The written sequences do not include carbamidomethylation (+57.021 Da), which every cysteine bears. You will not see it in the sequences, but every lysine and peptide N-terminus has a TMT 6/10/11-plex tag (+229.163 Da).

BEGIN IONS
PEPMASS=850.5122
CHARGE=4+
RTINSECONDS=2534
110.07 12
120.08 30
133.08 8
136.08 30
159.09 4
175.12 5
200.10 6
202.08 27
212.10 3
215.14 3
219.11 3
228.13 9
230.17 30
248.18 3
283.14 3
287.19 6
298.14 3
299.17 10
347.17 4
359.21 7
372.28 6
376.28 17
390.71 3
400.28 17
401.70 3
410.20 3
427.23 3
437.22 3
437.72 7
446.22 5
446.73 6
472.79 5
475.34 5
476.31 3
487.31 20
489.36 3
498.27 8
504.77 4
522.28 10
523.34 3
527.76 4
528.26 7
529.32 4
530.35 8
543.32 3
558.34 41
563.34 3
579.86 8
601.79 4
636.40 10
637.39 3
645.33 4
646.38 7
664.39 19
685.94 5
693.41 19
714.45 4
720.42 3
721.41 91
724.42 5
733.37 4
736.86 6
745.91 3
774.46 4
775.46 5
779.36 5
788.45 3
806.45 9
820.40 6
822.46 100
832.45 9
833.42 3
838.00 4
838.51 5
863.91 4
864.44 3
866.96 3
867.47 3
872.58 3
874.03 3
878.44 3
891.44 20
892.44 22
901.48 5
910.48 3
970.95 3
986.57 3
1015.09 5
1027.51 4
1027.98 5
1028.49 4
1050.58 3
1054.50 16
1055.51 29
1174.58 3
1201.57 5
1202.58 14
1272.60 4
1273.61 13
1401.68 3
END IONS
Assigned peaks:
* 376.28 = y(1)
* 523.34 = y(2)
* 838.00 = y(11)^2
* 986.57 = y(14)^2
* 1015.09 = y(15)^2
* 359.21 = b(1)
* 472.79 = b(4)^2
* 579.86 = b(6)^2
* 636.40 = b(7)^2
* 685.94 = b(8)^2
* 714.45 = b(9)^2
* 120.08 = imm F
* 230.17 = tag ion
* 838.51 = y(11)^2 iso1
Shortlist:
* EKIDLTIVGPEAPLVAGIKDEFK, probability 0.90
Theoretical neutral mass: 3398.0248 Da | Matched intensity: 15% | Backbone bonds with an ion: 9 of 22 | From protein: Phosphoribosylamine--glycine ligase (purD, A0A4U8VSZ9) | Protein positions: 59-81 | Precursor neutral mass: 3398.020 Da

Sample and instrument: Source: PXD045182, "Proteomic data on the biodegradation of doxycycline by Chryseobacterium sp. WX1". Material from Chryseobacterium sp. P567 was analysed. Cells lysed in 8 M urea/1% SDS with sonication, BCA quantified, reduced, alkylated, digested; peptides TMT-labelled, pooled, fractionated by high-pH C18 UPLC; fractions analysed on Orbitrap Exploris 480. Sample conditions: strain: WX1; material: cells; time: 24 h; medium: doxycycline degradation medium. The peptides come from proteins digested with trypsin. The measurements used Orbitrap Exploris 480 as the mass spectrometer and HCD for fragmentation.